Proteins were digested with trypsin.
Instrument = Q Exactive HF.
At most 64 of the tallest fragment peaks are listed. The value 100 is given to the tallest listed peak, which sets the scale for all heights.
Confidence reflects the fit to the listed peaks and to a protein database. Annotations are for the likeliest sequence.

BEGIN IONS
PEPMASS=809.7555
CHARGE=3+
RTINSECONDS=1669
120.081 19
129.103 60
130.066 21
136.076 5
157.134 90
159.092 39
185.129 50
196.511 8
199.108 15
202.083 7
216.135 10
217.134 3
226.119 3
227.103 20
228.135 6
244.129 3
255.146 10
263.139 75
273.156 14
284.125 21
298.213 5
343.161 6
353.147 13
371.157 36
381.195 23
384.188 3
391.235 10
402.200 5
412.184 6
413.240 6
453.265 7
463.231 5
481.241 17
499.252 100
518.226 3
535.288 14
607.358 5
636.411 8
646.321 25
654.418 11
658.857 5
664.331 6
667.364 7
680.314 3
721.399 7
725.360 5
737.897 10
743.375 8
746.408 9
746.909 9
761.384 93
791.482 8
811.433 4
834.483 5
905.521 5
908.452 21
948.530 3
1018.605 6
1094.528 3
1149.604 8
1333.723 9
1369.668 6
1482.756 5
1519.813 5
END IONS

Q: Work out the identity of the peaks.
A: y2 +PF at 263.139; y3 +K at 391.235; y5 +GS at 535.288; y6 +E at 664.331; y7 +P at 761.384; y7 2+ at 381.195; y8 +F at 908.452; y9 +W at 1094.528; b2 +AI at 185.129; b3 +L at 298.213; b4 +D at 413.240; b6 +KL at 654.418; b7 +H at 791.482; b8 +N at 905.521; b8 2+ at 453.265; b9 +L at 1018.605; b12 +NSN at 1333.723; b12 2+ at 667.364; b13 +W at 1519.813; y6-H2O at 646.321; y7-H2O at 743.375; b6-H2O at 636.411; b12-NH3 2+ at 658.857; a2 at 157.134; int(PE-CO) at 199.108; int(NS) at 202.083; int(SK) at 216.135; int(PE) at 227.103; int(NL) at 228.135; int(DK) at 244.129; int(GSK-H2O) at 255.146; int(GSK) at 273.156; int(PEG) at 284.125; int(PEGS) at 371.157; int(EGSK) at 402.200; int(PEGSK) at 499.252; imm. F at 120.081; imm. W at 159.092

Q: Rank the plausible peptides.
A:
1) AILDKLHNLNSNWFPEGSKPF [99%]